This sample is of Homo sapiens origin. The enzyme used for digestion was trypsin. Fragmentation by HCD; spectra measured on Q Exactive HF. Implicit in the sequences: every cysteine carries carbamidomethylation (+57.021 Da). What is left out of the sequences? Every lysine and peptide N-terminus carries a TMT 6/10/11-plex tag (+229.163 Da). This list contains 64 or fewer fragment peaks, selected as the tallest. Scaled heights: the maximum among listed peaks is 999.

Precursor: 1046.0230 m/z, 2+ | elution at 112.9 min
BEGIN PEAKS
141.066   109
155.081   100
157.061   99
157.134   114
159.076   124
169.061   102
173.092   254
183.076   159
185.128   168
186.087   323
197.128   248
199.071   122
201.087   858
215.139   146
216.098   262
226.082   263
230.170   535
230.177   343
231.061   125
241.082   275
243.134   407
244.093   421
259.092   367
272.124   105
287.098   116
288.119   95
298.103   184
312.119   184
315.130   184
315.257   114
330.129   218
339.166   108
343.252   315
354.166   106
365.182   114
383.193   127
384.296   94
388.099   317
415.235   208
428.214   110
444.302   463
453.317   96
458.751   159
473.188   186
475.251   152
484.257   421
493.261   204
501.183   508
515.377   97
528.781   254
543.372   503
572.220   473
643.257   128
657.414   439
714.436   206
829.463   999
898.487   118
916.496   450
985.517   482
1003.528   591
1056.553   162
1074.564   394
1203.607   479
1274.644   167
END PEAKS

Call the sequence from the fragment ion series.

The neutral mass calculated from the precursor m/z 1046.0230 and charge 2+ is 2090.031 Da.

b-ion ladder, read starting at the N-terminus, from a single proton (1.007):
b1 343.252: +342.245 = L/I with the terminal +229.16
b2 444.302: +101.050 = T
b3 543.372: +99.070 = V
b4 657.414: +114.042 = N
b5 714.436: +57.022 = G
b6 829.463: +115.027 = D
b7 916.496: +87.033 = S
b8 1003.528: +87.032 = S
b9 1074.564: +71.036 = A
b10 1203.607: +129.043 = E
b11 1274.644: +71.037 = A
Delta (MH+ - H2O - last b): 798.38 = a gap (residues unknown)

The steps fix LTVNGDSSAEA<gap 798.38>, where a mass stands for residues that they leave open. Mass does not tell L from I, so L stands for either.

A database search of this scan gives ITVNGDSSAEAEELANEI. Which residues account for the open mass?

EELANEI weighs 798.376, for the gap of 798.38.
The whole peptide comes to 2090.022 Da, against 2090.031 measured.

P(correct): 99%
Fragment annotation:
mz,ion
230.170,cleaved tag
243.134,y2-H2O
272.124,internal AEA
287.098,internal NGD
288.119,internal SAE
312.119,internal EAE-H2O
315.130,internal ANE
315.257,a1
330.129,internal EAE
343.252,b1
428.214,y4-H2O
444.302,b2
515.377,a3
543.372,b3
657.414,b4
714.436,b5
829.463,b6
898.487,b7-H2O
916.496,b7
985.517,b8-H2O
1003.528,b8
1056.553,b9-H2O
1074.564,b9
1203.607,b10
1274.644,b11